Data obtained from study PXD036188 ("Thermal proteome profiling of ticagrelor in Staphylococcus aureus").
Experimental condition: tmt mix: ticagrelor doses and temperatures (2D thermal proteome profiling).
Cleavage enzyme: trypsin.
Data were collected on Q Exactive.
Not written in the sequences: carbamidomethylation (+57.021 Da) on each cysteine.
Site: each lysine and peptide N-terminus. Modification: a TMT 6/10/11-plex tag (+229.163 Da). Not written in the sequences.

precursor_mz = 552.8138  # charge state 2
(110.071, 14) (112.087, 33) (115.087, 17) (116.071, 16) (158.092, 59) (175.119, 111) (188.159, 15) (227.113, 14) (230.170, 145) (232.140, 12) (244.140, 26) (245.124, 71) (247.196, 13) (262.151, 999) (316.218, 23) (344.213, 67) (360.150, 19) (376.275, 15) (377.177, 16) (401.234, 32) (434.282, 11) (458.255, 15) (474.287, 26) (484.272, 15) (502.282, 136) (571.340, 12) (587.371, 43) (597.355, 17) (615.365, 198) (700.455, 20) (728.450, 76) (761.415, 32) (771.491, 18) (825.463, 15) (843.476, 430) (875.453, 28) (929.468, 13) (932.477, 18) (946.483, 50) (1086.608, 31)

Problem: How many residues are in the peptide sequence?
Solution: Residue count: 8.

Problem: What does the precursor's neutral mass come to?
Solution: By the relation M = (m/z − 1.00728) × 2, M is 1103.613 Da.

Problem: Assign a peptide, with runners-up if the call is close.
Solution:
#1 NGTLIDSR, 99%

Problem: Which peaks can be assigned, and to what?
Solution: 112.09 imm. R-NH3 | 158.09 y1-NH3 | 175.12 y1 | 230.17 whole tag | 244.14 y2-H2O | 245.12 y2-NH3 | 262.15 y2 | 316.22 a1 | 344.21 b1 | 360.15 y3-NH3 | 377.18 y3 | 401.23 b2 | 474.29 a3 | 484.27 b3-H2O | 502.28 b3 | 587.37 a4 | 597.36 b4-H2O | 615.37 b4 | 700.46 a5 | 728.45 b5 | 761.42 y7 | 825.46 b6-H2O | 843.48 b6

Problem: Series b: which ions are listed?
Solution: b1, b2, b3, b4, b5 and b6.